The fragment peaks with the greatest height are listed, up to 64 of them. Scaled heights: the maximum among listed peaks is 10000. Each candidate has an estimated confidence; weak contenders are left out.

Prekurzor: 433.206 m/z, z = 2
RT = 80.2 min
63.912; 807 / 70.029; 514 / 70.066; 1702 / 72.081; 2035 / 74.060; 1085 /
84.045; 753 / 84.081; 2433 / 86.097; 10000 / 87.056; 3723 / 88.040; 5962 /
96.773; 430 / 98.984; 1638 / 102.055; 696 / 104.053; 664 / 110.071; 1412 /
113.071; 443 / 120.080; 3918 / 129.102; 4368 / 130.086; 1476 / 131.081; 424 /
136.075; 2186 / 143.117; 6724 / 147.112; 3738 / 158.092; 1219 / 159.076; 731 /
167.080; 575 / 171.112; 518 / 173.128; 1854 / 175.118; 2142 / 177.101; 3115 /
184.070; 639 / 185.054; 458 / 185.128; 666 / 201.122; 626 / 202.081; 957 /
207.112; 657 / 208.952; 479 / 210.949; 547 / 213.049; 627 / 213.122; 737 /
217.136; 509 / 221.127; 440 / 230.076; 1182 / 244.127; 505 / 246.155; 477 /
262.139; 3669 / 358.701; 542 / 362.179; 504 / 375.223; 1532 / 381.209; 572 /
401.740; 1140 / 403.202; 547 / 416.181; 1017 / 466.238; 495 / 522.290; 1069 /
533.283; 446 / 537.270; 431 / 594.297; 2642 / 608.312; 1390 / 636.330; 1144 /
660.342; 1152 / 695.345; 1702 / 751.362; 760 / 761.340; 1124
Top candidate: NDNFIDK (confident, 99%)
Calculated mass: 864.3977 Da
Share of listed intensity explained: 48%
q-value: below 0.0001
Neutral mass: 864.397 Da
Order not shown by the fragments: none
Assignments:
- 147.112: y1+ +K
- 262.139: y2+ +D
- 375.223: y3+ +I
- 522.290: y4+ +F
- 636.330: y5+ +N
- 751.362: y6+ +D
- 230.076: b2+ +ND
- 129.102: y1-H2O+
- 130.086: y1-NH3+
- 244.127: y2-H2O+
- 213.049: b2-NH3+
- 87.056: a1+
- 202.081: a2+
- 84.081: Imm-K-NH3
- 86.097: Imm-L/I
- 88.040: Imm-D
- 120.080: Imm-F

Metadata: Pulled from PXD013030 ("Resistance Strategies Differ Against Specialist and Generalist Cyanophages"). Sample details: organism: Synechococcus; treatment: cyanophage infection. The peptides result from digestion with trypsin. How were the spectra acquired? On Q Exactive, using HCD.